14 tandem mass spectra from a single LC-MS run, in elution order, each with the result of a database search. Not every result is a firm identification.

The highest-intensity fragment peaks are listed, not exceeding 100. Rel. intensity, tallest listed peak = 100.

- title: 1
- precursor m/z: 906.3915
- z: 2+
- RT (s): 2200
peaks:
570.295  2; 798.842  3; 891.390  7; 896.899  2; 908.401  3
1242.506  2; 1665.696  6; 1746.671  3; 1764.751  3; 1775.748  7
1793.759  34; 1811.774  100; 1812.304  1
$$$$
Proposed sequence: QSPASPERDYSPYYK, carrying an aluminium ion in place of three protons (+23.958 Da) at an undetermined site
Probability: 0.40
Other contenders: none of these (prob. 0.60)
Explained peaks:
- 1811.774: p
- 1665.696: b14
- 798.842: y13++
- 570.295: y4
- 1242.506: b11

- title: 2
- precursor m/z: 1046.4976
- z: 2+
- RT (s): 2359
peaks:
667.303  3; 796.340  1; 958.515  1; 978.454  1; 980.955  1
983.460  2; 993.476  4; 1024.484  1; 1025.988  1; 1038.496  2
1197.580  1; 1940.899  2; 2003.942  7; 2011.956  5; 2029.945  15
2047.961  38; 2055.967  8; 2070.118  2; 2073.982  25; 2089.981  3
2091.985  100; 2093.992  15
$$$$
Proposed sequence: SAELNKEVSTNTAM[+15.9949]IQTSK, carrying an aluminium ion in place of three protons (+23.958 Da) at an undetermined site
Probability: 0.40
Other contenders: none of these (prob. 0.60)
Explained peaks:
- 2091.985: p
- 667.303: b6
- 1197.580: y11
- 796.340: b7

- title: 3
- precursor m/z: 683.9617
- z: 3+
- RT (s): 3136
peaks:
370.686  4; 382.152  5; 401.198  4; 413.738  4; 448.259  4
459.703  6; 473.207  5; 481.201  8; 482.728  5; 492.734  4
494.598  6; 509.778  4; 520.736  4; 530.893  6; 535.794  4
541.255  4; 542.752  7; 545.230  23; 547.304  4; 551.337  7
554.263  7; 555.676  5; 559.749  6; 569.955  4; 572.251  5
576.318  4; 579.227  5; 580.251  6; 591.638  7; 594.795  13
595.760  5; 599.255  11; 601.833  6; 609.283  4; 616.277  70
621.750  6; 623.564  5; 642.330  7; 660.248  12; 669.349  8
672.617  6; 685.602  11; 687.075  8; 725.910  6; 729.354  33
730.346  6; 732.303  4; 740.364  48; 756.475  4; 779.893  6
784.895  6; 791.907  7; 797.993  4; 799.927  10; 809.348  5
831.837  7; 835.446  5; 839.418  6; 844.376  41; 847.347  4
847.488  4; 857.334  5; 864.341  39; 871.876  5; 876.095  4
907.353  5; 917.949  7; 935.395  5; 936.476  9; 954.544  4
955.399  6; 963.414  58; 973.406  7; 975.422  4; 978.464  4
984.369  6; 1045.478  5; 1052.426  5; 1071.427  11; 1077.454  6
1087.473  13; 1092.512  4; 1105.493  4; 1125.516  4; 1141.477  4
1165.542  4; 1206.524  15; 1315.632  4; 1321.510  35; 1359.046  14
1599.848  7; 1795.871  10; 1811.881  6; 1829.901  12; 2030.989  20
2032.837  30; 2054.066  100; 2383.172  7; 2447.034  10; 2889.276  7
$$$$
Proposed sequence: GDRSEDFGVNEDLAD[-18.0106]SDAR
Probability: 0.15
Other contenders: GDRSEDFGVNEDLADSD[-18.0106]AR (prob. 0.15); GDRSEDFGVNEDLADS[-18.0106]DAR (prob. 0.10); none of these (prob. 0.60)
Explained peaks (top candidate):
- 616.277: y6
- 963.414: b9
- 844.376: y8
- 864.341: b8
- 1321.510: b12
- 729.354: y7
- 545.230: b5
- 1206.524: b11
- 1087.473: y10
- 660.248: b6
- 973.406: y9
- 1077.454: b10
- 955.399: y9-H2O
- 809.348: y15-NH3++
- 473.207: b9-H2O++

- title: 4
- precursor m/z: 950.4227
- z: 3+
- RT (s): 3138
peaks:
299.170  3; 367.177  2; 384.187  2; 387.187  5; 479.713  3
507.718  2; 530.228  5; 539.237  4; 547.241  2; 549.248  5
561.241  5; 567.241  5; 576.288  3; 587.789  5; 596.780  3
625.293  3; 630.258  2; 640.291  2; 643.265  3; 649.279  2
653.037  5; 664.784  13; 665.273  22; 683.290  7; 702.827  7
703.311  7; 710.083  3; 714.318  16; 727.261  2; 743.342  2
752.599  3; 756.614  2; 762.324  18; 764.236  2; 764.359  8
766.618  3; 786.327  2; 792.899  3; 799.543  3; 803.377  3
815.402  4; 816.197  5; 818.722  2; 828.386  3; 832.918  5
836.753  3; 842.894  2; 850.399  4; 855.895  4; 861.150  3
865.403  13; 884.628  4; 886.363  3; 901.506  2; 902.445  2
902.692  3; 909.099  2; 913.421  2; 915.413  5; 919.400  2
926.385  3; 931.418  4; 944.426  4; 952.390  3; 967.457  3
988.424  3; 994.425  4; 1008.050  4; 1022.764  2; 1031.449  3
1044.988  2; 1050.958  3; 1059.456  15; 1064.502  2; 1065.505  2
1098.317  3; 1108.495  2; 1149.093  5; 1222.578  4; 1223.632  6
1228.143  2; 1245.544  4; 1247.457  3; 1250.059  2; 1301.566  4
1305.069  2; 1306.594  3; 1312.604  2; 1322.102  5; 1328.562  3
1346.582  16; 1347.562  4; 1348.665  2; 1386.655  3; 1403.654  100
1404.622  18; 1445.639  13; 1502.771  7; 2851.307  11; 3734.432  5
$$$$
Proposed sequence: WM[+15.9949]QVSNPEAGETVPGGQAQTGASTESGR at M+1
Probability: 0.85
Other contenders: none of these (prob. 0.15)
Chemical formula: C116H182N36O46S
Theoretical neutral mass: 2847.2730 Da
Cleavages seen: 13 of 27
Explained peaks:
- 1403.654: y15
- 762.324: b6
- 1346.582: b12
- 1059.456: b9
- 1445.639: b13
- 865.403: y9
- 764.359: y8
- 561.241: b4
- 387.187: GETV internal
- 1245.544: b11
- 944.426: p-NH3+++
- 1328.562: b12-H2O
- 625.293: y13++
- 596.780: y12++
- 988.424: b8
- 1306.594: y14
- 1065.505: y11 iso1
- 743.342: y16-NH3++
- 1064.502: y11

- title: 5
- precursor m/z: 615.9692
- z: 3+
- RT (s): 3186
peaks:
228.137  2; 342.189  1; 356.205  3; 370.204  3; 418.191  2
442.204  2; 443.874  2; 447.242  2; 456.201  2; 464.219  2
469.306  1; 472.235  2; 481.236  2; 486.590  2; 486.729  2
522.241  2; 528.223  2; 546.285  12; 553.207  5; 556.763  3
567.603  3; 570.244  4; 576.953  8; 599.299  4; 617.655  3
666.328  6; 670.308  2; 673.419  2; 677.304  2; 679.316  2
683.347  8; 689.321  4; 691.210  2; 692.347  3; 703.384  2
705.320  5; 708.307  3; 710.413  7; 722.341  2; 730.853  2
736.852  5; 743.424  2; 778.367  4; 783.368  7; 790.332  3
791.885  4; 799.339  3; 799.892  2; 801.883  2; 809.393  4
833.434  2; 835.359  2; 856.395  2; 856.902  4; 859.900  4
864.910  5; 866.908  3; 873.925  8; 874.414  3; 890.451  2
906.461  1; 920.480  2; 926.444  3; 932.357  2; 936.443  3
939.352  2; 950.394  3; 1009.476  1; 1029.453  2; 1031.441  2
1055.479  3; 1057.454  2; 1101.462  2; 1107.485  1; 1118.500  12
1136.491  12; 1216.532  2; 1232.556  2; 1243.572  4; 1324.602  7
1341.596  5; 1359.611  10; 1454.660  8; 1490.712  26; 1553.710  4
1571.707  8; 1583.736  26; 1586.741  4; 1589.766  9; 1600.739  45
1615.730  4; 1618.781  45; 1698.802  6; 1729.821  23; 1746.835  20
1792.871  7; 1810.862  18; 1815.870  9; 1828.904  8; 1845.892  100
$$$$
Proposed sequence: unidentified

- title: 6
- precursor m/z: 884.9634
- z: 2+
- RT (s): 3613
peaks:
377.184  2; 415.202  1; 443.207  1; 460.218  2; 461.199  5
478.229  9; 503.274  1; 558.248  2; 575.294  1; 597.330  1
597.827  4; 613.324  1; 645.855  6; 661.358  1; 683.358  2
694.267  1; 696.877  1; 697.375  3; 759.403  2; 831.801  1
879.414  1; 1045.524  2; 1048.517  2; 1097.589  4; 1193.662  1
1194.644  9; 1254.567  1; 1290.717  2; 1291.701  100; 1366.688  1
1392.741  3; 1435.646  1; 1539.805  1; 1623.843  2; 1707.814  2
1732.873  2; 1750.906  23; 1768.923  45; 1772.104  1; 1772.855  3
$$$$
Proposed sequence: QTFTPPPQLQQQ[+0.9840]QVK
Probability: 0.40
Other contenders: QTFTPPPQLQQQQ[+0.9840]VK (prob. 0.35); QTFTPPPQLQ[+0.9840]QQQVK (prob. 0.15); QTFTPPPQLQQ[+0.9840]QQVK (prob. 0.05)
Explained peaks (top candidate):
- 1291.701: y11
- 1768.923: p
- 478.229: b4
- 1194.644: y10
- 461.199: b4-NH3
- 1097.589: y9
- 597.827: y10++
- 1392.741: y12
- 460.218: b4-H2O
- 759.403: y6
- 1623.843: y14-NH3
- 377.184: b3
- 558.248: b5-NH3
- 696.877: y12++
- 503.274: y4
- 1539.805: y13

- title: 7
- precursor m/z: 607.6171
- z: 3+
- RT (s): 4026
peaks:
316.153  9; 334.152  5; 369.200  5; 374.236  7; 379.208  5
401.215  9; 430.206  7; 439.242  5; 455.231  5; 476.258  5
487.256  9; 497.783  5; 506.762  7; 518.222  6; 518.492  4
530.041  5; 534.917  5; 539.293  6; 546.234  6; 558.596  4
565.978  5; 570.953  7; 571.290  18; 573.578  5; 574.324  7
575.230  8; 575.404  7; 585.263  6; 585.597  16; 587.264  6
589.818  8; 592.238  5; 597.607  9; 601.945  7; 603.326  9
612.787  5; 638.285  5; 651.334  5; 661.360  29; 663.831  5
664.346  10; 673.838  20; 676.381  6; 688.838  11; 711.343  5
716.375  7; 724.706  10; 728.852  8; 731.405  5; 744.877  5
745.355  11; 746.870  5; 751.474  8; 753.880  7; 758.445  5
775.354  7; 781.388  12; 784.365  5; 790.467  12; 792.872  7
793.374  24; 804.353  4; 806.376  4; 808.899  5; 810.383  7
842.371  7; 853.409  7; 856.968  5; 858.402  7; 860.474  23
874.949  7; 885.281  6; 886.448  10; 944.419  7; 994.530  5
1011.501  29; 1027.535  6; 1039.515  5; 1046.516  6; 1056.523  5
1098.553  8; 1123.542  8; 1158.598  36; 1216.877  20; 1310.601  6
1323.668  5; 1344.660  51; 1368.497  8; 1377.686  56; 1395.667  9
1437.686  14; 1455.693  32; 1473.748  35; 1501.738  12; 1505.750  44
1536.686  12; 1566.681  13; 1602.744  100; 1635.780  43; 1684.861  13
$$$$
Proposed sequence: DAEEW[+15.9949]FHTKSAELNK
Probability: 0.30
Other contenders: none of these (prob. 0.70)
Explained peaks:
- 1505.750: y12
- 661.360: y6
- 688.838: y11++
- 601.945: p-NH3+++
- 853.409: y14++
- 374.236: y3
- 574.324: y5
- 1027.535: y9
- 808.899: y13-H2O++

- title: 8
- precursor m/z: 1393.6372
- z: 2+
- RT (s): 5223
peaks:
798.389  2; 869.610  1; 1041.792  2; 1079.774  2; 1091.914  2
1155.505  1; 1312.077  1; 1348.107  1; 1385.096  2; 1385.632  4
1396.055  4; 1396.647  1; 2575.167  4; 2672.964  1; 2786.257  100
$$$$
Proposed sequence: VLSAM[+15.9949]INSNDDN[+0.9840]GVLAGNWSGTYTGGR
Probability: 0.35
Other contenders: VLSAM[+15.9949]IN[+0.9840]SNDDNGVLAGNWSGTYTGGR (prob. 0.05); VLSAM[+15.9949]INSN[+0.9840]DDNGVLAGNWSGTYTGGR (prob. 0.05); VLSAM[+15.9949]INSNDDNGVLAGNWSGTYTGGR at M+1 (prob. 0.05); none of these (prob. 0.50)
Explained peaks (top candidate):
- 2786.257: p
- 798.389: y8
- 1155.505: y11

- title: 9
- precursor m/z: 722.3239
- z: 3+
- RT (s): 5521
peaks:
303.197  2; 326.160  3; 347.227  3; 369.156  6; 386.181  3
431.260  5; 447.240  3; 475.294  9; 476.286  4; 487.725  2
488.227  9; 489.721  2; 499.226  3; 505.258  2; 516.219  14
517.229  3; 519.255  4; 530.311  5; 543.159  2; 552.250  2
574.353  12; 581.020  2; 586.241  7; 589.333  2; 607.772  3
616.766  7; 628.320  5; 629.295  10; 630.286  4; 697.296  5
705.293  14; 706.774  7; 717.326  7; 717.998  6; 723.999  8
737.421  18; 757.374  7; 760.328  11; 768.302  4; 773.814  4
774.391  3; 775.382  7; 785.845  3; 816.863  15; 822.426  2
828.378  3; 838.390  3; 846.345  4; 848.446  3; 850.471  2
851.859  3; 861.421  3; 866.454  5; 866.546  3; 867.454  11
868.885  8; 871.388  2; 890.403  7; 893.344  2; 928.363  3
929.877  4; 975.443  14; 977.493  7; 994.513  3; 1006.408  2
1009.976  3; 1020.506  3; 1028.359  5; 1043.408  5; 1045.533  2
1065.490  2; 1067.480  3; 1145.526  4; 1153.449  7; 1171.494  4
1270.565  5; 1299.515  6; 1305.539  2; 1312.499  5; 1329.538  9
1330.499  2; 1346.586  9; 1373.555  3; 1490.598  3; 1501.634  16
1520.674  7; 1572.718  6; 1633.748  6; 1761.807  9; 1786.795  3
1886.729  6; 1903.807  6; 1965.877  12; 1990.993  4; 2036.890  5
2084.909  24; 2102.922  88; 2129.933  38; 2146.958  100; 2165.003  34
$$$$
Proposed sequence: QAWFIENEEQEYVQTVK and an aluminium ion in place of three protons (+23.958 Da), position not fixed by the fragments
Probability: 0.90
Other contenders: none in contention
Explained peaks:
- 737.421: y6
- 1501.634: y12-H2O
- 816.863: y13++
- 516.219: b4-NH3
- 574.353: y5
- 1965.877: y15
- 760.328: y12++
- 475.294: y4
- 1761.807: y14-H2O
- 890.403: y14++
- 1153.449: b9-H2O
- 977.493: y8-NH3
- 757.374: b6-H2O
- 775.382: b6
- 369.156: b3-NH3
- 1299.515: b10
- 2036.890: y16
- 628.320: b5-H2O
- 866.454: y7
- 447.240: WFI internal
- 386.181: b3
- 1009.976: y16-H2O++
- 1373.555: y11-NH3
- 994.513: y8
- 347.227: y3
- 848.446: y7-H2O

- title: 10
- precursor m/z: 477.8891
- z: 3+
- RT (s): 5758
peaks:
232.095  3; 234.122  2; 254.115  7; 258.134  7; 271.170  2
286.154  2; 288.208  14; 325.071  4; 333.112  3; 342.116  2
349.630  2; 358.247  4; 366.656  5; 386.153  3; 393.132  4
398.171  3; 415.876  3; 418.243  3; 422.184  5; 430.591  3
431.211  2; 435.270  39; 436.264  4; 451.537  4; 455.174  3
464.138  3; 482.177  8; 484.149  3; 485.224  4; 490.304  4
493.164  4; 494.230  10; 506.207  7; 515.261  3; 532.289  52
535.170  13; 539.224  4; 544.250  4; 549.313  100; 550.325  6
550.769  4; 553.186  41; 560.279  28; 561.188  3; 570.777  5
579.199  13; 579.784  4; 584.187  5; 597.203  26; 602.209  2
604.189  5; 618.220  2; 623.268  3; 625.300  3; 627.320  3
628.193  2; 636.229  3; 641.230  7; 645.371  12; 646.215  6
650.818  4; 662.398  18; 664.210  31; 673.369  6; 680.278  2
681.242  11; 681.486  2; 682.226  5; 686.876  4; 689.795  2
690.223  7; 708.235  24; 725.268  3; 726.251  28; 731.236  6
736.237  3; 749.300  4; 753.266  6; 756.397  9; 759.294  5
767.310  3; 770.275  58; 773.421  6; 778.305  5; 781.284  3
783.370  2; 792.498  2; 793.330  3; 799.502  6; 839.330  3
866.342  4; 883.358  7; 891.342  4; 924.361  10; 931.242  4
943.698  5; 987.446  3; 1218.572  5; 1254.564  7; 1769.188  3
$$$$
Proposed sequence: ADTLTDEINFLR with an aluminium ion in place of three protons (+23.958 Da); the site is not settled
Probability: 0.40
Other contenders: none of these (prob. 0.60)
Explained peaks:
- 549.313: y4
- 770.275: b7
- 532.289: y4-NH3
- 435.270: y3
- 662.398: y5
- 645.371: y5-NH3
- 641.230: b6
- 883.358: b8
- 773.421: y6-H2O
- 418.243: y3-NH3
- 431.211: DTLT internal

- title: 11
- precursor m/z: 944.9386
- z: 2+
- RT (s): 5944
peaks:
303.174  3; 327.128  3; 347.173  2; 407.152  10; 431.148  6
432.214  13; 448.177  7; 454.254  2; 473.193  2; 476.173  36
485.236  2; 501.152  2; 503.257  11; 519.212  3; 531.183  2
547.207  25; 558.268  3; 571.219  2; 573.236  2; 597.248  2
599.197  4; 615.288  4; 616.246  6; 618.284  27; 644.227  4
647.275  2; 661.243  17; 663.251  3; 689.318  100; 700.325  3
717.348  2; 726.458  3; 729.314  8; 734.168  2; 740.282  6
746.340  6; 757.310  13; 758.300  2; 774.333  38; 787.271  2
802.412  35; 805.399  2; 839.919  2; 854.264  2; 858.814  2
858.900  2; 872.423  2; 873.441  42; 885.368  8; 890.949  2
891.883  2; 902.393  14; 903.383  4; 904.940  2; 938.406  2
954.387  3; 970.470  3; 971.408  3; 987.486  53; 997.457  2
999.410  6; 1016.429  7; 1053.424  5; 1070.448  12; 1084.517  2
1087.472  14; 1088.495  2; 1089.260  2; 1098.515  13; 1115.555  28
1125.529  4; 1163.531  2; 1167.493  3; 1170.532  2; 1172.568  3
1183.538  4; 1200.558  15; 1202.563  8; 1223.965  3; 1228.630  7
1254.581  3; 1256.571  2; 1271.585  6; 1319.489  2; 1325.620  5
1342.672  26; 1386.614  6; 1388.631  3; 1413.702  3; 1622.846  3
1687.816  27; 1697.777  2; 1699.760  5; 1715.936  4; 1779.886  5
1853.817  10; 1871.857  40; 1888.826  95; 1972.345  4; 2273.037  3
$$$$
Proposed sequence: no reliable match

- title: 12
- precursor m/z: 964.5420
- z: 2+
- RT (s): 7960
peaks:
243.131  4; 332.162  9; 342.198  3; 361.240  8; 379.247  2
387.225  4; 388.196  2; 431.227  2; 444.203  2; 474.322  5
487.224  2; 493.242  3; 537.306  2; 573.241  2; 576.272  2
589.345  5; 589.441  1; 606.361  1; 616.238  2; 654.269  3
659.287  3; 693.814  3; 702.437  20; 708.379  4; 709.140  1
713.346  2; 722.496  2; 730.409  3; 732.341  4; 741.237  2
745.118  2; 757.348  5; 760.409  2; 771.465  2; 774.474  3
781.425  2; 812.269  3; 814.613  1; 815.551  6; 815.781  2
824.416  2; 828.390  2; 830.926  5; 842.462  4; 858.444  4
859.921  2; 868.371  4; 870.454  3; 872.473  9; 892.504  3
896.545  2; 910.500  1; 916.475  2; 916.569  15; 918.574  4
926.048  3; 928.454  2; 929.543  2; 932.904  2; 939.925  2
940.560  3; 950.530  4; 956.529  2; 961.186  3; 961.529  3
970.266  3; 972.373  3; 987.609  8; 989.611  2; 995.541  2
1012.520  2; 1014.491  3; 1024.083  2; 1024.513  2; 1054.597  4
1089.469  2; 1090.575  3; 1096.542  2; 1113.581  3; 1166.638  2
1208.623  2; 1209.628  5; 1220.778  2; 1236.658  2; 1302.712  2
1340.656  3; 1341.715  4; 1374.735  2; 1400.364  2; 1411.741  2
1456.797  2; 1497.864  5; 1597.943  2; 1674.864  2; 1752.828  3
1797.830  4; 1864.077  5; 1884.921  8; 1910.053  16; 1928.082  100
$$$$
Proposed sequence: AIM[+15.9949]VKGVD[-18.0106]EATIIDILTK
Probability: 0.35
Other contenders: AIM[+15.9949]VKGVDE[-18.0106]ATIIDILTK (prob. 0.20); none of these (prob. 0.45)
Explained peaks (top candidate):
- 702.437: y6
- 916.569: y8
- 872.473: y16++
- 332.162: b3
- 987.609: y9
- 361.240: y3
- 1497.864: y14
- 474.322: y4
- 1209.628: b12-NH3
- 589.345: y5
- 1113.581: b11
- 342.198: IID internal
- 1096.542: b11-NH3
- 1208.623: b12-H2O
- 1012.520: b10
- 431.227: b4

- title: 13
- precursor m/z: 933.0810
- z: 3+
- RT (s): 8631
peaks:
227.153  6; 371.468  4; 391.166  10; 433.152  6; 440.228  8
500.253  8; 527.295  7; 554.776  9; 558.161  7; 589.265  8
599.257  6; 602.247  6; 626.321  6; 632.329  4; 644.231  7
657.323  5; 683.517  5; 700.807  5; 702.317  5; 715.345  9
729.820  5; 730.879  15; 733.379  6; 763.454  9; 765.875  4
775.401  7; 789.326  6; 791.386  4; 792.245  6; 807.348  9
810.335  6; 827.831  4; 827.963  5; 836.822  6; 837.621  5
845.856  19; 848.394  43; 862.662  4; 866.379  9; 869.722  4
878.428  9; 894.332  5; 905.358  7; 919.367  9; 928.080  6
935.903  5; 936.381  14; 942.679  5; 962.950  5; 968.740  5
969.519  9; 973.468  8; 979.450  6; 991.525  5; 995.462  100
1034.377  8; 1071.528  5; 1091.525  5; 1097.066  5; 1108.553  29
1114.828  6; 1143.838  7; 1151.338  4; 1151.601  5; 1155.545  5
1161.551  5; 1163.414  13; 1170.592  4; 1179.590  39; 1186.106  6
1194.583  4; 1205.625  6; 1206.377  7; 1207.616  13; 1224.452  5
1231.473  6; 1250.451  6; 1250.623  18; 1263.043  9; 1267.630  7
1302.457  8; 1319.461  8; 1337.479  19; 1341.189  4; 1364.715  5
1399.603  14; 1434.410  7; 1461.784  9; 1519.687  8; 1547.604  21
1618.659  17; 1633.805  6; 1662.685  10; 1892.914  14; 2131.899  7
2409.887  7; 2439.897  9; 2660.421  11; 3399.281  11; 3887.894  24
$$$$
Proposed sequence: S[+79.9663]SSFSDTLEESSPIAAIFDTENLEK
Probability: 0.40
Other contenders: SS[+79.9663]SFSDTLEESSPIAAIFDTENLEK (prob. 0.25); SSS[+79.9663]FSDTLEESSPIAAIFDTENLEK (prob. 0.20); SSSFS[+79.9663]DTLEESSPIAAIFDTENLEK (prob. 0.15)
Explained peaks (top candidate):
- 995.462: y8
- 848.394: y7
- 1179.590: y10
- 1108.553: y9
- 1547.604: b14
- 1337.479: b12
- 1250.623: y11
- 1618.659: b15
- 730.879: y13++
- 1892.914: y17
- 936.381: b9-H3PO4
- 1163.414: b10
- 391.166: b4-H3PO4
- 807.348: b8-H3PO4
- 554.776: y9++
- 1319.461: b12-H2O
- 1034.377: b9
- 558.161: b5-H2O
- 1250.451: b11
- 792.245: b7
- 733.379: y6
- 1091.525: y9-NH3
- 765.875: y14-NH3++
- 632.329: y5

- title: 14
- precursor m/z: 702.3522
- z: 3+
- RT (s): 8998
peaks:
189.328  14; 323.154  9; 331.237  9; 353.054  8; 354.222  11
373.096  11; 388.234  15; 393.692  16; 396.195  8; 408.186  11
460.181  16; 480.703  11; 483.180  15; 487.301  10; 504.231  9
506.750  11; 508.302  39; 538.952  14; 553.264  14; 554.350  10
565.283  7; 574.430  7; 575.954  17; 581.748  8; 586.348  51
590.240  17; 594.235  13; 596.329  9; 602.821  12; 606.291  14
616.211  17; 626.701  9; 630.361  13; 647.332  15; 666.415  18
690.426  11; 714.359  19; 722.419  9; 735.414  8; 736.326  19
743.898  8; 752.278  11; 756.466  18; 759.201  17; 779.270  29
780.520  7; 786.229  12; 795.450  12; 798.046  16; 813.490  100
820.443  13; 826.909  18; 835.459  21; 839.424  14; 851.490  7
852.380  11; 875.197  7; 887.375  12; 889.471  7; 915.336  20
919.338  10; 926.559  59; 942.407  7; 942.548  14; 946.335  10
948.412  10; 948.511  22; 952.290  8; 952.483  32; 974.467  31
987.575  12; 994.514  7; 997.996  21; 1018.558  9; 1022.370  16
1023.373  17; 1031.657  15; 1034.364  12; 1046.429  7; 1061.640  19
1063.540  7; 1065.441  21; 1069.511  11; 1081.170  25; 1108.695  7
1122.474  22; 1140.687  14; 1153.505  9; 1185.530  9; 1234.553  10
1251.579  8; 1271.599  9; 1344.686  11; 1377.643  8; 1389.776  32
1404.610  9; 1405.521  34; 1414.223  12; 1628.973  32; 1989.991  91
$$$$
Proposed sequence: ISFDEYWTLIGGITGPIAK with an aluminium ion in place of three protons (+23.958 Da); the site is not settled
Probability: 0.40
Other contenders: none of these (prob. 0.60)
Explained peaks:
- 813.490: y9
- 926.559: y10
- 586.348: y6
- 779.270: b6
- 756.466: y8
- 616.211: b5
- 1140.687: y12
- 795.450: y9-H2O
- 331.237: y3

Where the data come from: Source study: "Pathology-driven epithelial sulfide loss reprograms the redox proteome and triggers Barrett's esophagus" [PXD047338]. The origin of the sample is Homo sapiens. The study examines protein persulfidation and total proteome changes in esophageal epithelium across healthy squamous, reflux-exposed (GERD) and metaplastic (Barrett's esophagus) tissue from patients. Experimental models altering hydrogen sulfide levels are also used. Conditions of this sample: material: esophageal biopsy. Cleavage enzyme: trypsin. Recorded on timsTOF Pro 2.